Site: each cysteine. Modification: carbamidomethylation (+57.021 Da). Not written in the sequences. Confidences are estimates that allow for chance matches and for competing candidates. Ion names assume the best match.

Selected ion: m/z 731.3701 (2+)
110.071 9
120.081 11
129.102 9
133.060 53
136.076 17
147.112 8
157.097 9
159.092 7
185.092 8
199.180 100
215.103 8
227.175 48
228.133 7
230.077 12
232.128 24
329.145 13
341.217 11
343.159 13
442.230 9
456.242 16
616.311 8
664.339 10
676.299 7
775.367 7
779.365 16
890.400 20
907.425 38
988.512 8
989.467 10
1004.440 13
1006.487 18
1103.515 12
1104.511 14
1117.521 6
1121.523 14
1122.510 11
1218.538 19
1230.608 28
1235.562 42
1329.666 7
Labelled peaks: 120.081 = imm(F), 133.060 = y1, 199.180 = a2, 215.103 = y2-NH3, 227.175 = b2, 228.133 = LN internal, 230.077 = ND internal, 232.128 = y2, 329.145 = NDV internal, 341.217 = b3, 343.159 = y3-H2O, 442.230 = LNDV internal, 456.242 = b4, 664.339 = y5, 779.365 = y6, 890.400 = y7-NH3, 907.425 = y7, 989.467 = y8-NH3, 1006.487 = y8, 1103.515 = y9-H2O, 1104.511 = y9-H2O iso1, 1121.523 = y9, 1218.538 = y10-NH3, 1230.608 = b10, 1235.562 = y10, 1329.666 = b11
Rank 1: ILNDVQDRFEVN, 0.99
Molecular formula: C63H100N18O22
Error: -0.2 ppm
Precursor neutral mass: 1460.726 Da

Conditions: Organism(s): Homo sapiens. Recorded for this sample: strain: K562; treatment: none (nuclear proteome); extract: nuclear extract, FASP digest; method: label-free, SAX fractionation; fraction: SAX pH 4. The experiment used HCD for fragmentation.